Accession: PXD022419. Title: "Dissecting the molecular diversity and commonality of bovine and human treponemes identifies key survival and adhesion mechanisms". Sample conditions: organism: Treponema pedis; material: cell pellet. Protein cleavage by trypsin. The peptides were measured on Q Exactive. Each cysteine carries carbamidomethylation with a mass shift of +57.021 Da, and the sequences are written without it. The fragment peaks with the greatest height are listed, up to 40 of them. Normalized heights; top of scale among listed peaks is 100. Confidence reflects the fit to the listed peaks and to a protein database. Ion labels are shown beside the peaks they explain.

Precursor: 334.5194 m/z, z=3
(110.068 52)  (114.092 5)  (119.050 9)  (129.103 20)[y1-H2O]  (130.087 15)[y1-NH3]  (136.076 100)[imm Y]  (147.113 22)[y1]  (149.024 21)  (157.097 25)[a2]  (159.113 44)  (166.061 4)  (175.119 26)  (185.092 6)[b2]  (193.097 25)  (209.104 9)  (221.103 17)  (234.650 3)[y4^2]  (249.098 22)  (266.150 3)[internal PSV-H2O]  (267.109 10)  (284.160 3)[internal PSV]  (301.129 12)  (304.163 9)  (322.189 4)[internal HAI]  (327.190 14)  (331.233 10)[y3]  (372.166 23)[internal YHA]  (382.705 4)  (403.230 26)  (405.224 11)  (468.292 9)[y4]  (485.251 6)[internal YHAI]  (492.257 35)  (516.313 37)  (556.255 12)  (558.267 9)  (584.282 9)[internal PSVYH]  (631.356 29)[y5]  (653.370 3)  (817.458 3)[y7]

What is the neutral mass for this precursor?
1000.536 Da, calculated as (m/z − 1.00728) × 3.

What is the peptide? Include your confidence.
SPSVYHAIK (confidence 99%)

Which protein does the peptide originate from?
M18 family aminopeptidase (TPE_0818, S6A870, Treponema pedis), residues 16 to 24.

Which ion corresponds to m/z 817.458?
The m/z 817.458 peak is y7, meaning the last 7 residues (SVYHAIK), charge 1+.